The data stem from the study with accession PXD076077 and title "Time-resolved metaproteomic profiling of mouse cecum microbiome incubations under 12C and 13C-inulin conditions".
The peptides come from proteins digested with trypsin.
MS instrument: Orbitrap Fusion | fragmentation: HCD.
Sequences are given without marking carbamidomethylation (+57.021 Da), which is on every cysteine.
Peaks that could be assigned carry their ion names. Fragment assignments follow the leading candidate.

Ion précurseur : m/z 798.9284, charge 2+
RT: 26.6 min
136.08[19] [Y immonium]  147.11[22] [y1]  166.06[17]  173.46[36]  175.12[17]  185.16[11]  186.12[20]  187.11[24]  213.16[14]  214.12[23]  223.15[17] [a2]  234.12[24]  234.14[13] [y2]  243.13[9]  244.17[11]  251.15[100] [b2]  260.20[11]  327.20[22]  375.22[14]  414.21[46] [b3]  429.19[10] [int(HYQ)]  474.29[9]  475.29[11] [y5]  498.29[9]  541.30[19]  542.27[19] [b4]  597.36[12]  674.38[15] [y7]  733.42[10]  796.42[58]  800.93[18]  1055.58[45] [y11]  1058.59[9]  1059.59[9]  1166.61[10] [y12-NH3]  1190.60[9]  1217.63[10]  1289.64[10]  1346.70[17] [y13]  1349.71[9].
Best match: LHYQPNAVAQGLASK
Estimated probability: 99%
Precursor mass error: +0.2 ppm; Intensity explained: 44%; Observed mass: 1595.842 Da